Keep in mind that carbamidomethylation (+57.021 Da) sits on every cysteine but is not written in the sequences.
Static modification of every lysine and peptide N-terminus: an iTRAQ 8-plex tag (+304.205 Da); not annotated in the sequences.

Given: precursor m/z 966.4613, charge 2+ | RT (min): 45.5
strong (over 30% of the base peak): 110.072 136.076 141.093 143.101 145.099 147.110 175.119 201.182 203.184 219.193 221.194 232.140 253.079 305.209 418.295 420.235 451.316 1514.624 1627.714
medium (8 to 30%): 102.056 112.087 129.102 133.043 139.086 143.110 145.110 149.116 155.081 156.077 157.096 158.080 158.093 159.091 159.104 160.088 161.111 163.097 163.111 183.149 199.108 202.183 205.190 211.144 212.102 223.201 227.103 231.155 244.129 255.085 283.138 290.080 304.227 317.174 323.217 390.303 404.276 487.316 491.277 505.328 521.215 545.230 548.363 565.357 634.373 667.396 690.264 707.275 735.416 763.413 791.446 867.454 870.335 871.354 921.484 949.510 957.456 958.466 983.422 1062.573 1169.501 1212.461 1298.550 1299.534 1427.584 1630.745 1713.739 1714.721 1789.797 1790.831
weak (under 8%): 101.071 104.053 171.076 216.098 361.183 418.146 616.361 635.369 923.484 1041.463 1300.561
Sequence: ISEEWLYGECEGR
Estimated confidence: confident
Chemical formula: C77[13C]7H126N21[15N]O28S
Mass error: +2.2 ppm
Backbone bonds with an ion: 11 of 12
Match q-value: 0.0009
Protein: SH3 domain-containing protein (C7M84_008788, A0A3R7QAE3)
Protein's organism: Penaeus vannamei
Observed mass: 1930.908 Da
Assignments: 175.12 = y_1+, 232.14 = y_2+, 361.18 = y_3+, 521.22 = y_4+, 707.28 = y_6+, 870.34 = y_7+, 983.42 = y_8+, 1169.50 = y_9+, 1298.55 = y_10+, 1427.58 = y_11+, 1514.62 = y_12+, 418.30 = b_1+, 505.33 = b_2+, 634.37 = b_3+, 763.41 = b_4+, 1062.57 = b_6+, 158.09 = y_1-NH3+, 487.32 = b_2-H2O+, 616.36 = b_3-H2O+, 390.30 = a_1+, 735.42 = a_4+, 957.46 = parent-H2O++, 102.06 = imm. E, 112.09 = imm. R-NH3, 133.04 = imm. C(cam), 136.08 = imm. Y, 159.09 = imm. W

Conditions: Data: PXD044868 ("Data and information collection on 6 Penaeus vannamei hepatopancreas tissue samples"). The sample was obtained from Penaeus vannamei. The enzyme used for digestion was trypsin. For these measurements the instrument was Q Exactive HF.